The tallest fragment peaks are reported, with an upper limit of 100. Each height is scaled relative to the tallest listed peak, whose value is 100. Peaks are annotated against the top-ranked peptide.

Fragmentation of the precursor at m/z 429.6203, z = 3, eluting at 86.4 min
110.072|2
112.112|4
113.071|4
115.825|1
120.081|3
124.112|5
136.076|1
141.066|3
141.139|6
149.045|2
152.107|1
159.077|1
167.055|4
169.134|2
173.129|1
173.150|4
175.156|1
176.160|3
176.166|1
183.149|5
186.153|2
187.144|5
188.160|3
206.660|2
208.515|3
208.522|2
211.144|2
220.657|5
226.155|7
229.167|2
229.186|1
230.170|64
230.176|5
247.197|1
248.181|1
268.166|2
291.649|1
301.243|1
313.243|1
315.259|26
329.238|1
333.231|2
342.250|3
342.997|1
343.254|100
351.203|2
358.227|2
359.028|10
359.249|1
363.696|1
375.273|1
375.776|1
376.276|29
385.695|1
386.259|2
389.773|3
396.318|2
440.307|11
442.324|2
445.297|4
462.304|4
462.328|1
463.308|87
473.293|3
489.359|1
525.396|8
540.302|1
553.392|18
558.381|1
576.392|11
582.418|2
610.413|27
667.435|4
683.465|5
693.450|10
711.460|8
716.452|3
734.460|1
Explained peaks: 376.276 [y1], 463.308 [y2], 576.392 [y3], 734.460 [y5], 343.254 [b1], 440.307 [b2], 553.392 [b3], 610.413 [b4], 711.460 [b5], 359.249 [y1-NH3], 445.297 [y2-H2O], 558.381 [y3-H2O], 716.452 [y5-H2O], 693.450 [b5-H2O], 315.259 [a1], 525.396 [a3], 582.418 [a4], 683.465 [a5], 141.066 [internal-GT-H2O], 159.077 [internal-GT], 183.149 [internal-PL-CO], 211.144 [internal-PL], 268.166 [internal-PLG], 230.170 [cleaved tag]
Hits:
- (+229.16)-LPLGTLSK(+229.16) [very strong]
Modified residues: a TMT 6/10/11-plex tag on the N-terminus and a TMT 6/10/11-plex tag on K8
Formula: C54[13C]8H109N11[15N]2O15
Precursor mass error: +1.2 ppm
Explained intensity: 76%
Bonds covered: 7 of 7
Protein match: mRNA cap guanine-N(7) methyltransferase (RNMT, O43148)
Neutral mass: 1285.839 Da

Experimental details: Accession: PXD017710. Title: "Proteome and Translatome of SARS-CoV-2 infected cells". The sample under study is from Homo sapiens. Conditions of this sample: run type: fraction series; material: cells; fraction: 8. Protease for the digest: trypsin. Mass spectrometer Q Exactive HF, fragmentation HCD.